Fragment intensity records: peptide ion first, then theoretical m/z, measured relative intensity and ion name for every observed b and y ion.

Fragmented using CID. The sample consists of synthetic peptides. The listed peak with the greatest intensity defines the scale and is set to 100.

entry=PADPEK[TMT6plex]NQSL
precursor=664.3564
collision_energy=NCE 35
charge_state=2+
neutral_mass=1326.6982
# m/z	I	Ion
284.124	27	b3
347.193	3	y3
381.177	1	b4
409.750	2	y5 2+
434.242	5	b6 2+
461.235	3	y4
474.272	2	y6 2+
491.264	9	b7 2+
510.219	11	b5
522.798	100	y7 2+
555.293	58	b8 2+
580.311	26	y8 2+
598.809	40	b9 2+
615.830	14	y9 2+
818.493	16	y5
867.477	17	b6
947.536	3	y6
981.520	10	b7
1044.589	52	y7
1159.616	13	y8
1196.611	1	b9
1230.653	2	y9

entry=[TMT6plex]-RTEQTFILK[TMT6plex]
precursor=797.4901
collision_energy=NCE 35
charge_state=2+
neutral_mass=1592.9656
# m/z	I	Ion
375.260	4	y4 2+
376.276	100	y1
386.271	24	b1
423.238	1	b5 2+
425.784	2	y5 2+
487.319	10	b2
489.360	87	y2
496.772	15	b6 2+
553.314	11	b7 2+
554.334	6	y7 2+
602.444	37	y3
604.858	6	y8 2+
609.856	20	b8 2+
616.362	85	b3
744.420	30	b4
749.512	35	y4
845.468	7	b5
850.560	21	y5
978.619	74	y6
992.536	36	b6
1105.620	54	b7
1107.661	19	y7
1208.709	43	y8
1218.704	67	b8

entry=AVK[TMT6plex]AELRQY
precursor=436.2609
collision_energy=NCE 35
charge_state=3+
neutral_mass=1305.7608
# m/z	I	Ion
171.113	14	b2
182.081	6	y1
264.689	25	b3 2+
290.166	1	y4 2+
300.208	12	b4 2+
310.140	1	y2
354.687	6	y5 2+
364.729	46	b5 2+
390.206	11	y6 2+
421.271	36	b6 2+
466.241	17	y3
499.321	14	b7 2+
528.371	24	b3
563.351	23	b8 2+
568.835	100	y7 2+
579.325	72	y4
599.408	2	b4
618.369	3	y8 2+
708.367	21	y5
728.450	1	b5
779.405	13	y6

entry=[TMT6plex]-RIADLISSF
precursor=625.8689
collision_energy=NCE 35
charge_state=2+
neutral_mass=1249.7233
# m/z	I	Ion
253.118	13	y2
340.150	7	y3
343.213	100	b4 2+
386.271	5	b1
399.755	37	b5 2+
456.297	58	b6 2+
499.355	2	b2
499.813	56	b7 2+
543.329	71	b8 2+
566.318	8	y5
570.393	7	b3
685.419	48	b4
798.503	24	b5
911.588	50	b6
998.620	16	b7
1085.652	4	b8

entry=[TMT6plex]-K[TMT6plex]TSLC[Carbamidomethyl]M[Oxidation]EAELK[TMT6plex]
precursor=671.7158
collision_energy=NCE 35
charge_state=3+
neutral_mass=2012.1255
# m/z	I	Ion
376.276	60	y1
444.800	20	b4 2+
489.360	80	y2
524.815	40	b5 2+
598.333	40	b6 2+
618.402	60	y3
663.336	40	y9 2+
689.440	60	y4
698.372	40	b8 2+
762.894	100	b9 2+
818.482	20	y5
819.436	20	b10 2+

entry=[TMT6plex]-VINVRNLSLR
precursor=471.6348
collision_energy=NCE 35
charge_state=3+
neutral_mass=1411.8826
# m/z	I	Ion
175.119	40	y1
288.203	5	y2
301.685	7	y5 2+
329.239	22	b1
375.235	34	y3
379.735	3	y6 2+
406.271	36	b5 2+
429.269	9	y7 2+
442.323	24	b2
463.293	24	b6 2+
486.291	3	y8 2+
488.319	26	y4
519.835	16	b7 2+
542.833	28	y9 2+
556.366	53	b3
563.351	100	b8 2+
602.362	62	y5
619.893	91	b9 2+
655.434	17	b4
1125.694	3	b8

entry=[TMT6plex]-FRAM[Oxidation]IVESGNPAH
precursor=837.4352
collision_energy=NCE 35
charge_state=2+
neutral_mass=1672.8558
# m/z	I	Ion
324.167	17	y3
356.156	3	y7 2+
377.239	3	b1
438.210	3	y4
495.231	2	y5
533.340	4	b2
535.750	1	y10 2+
546.807	2	b7 2+
571.269	2	y11 2+
582.263	23	y6
590.323	2	b8 2+
604.377	2	b3
649.320	100	y12 2+
675.856	55	b10 2+
711.306	11	y7
724.382	40	b11 2+
751.412	6	b4
759.900	83	b12 2+
810.374	18	y8
864.496	6	b5
923.458	4	y9
963.565	11	b6
1092.607	16	b7
1141.531	4	y11
1179.639	4	b8
1236.661	6	b9
1297.632	1	y12
1350.704	27	b10
1518.794	52	b12

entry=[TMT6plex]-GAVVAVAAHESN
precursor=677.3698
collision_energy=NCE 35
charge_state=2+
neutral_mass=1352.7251
# m/z	I	Ion
358.229	1	b2
364.172	5	y7 2+
399.691	10	y8 2+
457.297	5	b3
486.194	10	y4
503.306	29	b9 2+
556.366	7	b4
557.231	7	y5
567.827	100	b10 2+
611.343	61	b11 2+
627.403	13	b5
628.269	12	y6
726.471	16	b6
727.337	7	y7
797.508	18	b7
798.374	11	y8
868.545	39	b8
897.442	2	y9
1005.604	4	b9

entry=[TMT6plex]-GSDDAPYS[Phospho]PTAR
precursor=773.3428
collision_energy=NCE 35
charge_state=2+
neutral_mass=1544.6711
# m/z	I	Ion
246.156	4	y2
287.192	2	b1
347.204	1	y3
374.224	3	b2
444.257	69	y4
489.251	34	b3
529.221	1	y9 2+
586.735	7	y10 2+
604.278	100	b4
611.255	7	y5
630.251	3	y11 2+
675.315	48	b5
871.371	19	y7
935.431	4	b7
942.408	38	y8
1057.435	17	y9
1172.462	2	y10
1371.567	6	b11

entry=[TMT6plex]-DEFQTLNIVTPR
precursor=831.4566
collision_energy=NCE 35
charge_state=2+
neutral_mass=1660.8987
# m/z	I	Ion
272.172	17	y2
345.197	78	b1
373.219	31	y3
457.277	8	y8 2+
472.288	33	y4
474.240	97	b2
585.372	28	y5
594.840	6	y10 2+
621.308	56	b3
699.415	94	y6
749.367	100	b4
812.499	67	y7
850.414	47	b5
913.547	72	y8
963.498	56	b6
1041.605	67	y9
1077.541	89	b7
1188.674	94	y10
1190.625	72	b8
1289.694	58	b9
1317.716	53	y11
1390.742	36	b10
1487.794	19	b11